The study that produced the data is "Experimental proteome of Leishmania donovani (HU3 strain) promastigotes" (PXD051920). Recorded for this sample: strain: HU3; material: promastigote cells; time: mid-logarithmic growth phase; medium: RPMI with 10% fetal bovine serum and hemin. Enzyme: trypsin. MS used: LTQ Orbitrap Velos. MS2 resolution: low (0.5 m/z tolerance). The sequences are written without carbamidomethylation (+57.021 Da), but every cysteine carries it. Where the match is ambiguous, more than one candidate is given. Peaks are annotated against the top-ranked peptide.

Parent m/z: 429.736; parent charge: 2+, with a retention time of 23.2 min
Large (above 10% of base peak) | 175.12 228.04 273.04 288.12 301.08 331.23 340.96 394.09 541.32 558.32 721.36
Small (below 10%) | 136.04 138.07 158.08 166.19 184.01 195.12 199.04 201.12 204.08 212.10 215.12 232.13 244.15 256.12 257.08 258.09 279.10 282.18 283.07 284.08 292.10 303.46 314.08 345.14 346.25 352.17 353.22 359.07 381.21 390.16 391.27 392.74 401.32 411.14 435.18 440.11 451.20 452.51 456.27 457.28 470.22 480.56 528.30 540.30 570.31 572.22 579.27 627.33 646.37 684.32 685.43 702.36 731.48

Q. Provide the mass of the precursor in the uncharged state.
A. First m/z − 1.00728, then × 2: 857.457 Da.

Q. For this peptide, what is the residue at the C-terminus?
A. R, arginine.

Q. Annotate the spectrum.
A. 558.32 y5 | 301.08 b2 | 721.36 y6 | 273.04 a2 | 541.32 y5-17 | 331.23 y3 | 175.12 y1 | 540.30 y5-18 | 215.12 y2-17 | 528.30 b4 | 136.04 Y immonium | 627.33 b5 | 158.08 y1-17 | 232.13 y2 | 684.32 b6 | 411.14 b3-18

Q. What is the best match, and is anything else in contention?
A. HYQVVGR
P(correct): 99%

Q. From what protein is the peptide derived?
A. 60S ribosomal protein L18a (CGC20_0675, A0A3Q8IT55), residues 8 to 14 (not unique: other genes encoding it, 1).